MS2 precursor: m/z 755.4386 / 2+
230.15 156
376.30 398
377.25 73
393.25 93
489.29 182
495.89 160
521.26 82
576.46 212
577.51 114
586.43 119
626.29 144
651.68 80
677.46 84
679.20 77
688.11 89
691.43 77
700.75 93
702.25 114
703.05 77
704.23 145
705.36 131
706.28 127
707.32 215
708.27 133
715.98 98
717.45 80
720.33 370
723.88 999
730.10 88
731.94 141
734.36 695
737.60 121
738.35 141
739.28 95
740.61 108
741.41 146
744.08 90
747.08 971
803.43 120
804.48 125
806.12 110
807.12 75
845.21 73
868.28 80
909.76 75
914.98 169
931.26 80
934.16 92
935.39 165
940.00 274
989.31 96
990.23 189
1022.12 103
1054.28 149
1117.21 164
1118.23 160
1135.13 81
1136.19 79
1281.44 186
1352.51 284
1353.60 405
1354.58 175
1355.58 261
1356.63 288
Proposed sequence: [+229.1629]-YQGEVQSLK[+229.1629] (confidence 99%)
Molecular formula: C62[13C]8H114N14[15N]2O20; Calculated monoisotopic mass: 1508.8604 Da; Backbone bonds with an ion: 7 of 8; Protein: E3 ubiquitin-protein ligase RNF170 (RNF170, Q96K19); Residues: 4-12; Taxon: Homo sapiens; Observed mass: 1508.863 Da
Explained peaks:
- y1, 376.30
- b4, 707.32
- y3, 576.46
- y2, 489.29
- y4, 704.23
- y5, 803.43
- y7, 989.31
- b1, 393.25
- b2, 521.26
- a4, 679.20
- y1 isotope, 377.25

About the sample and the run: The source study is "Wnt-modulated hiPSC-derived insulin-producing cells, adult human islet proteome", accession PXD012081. Organism(s): Homo sapiens. Recorded for this sample: run type: fraction series; material: hiPSC-derived pancreatic endocrine cells and adult pancreatic islets (mixed in TMT pool); extract: basic pH reversed-phase peptide fraction. Cleavage enzyme: trypsin. Which instrument and fragmentation? Orbitrap Fusion and CID. Expect fragment mass errors of up to 0.5 m/z.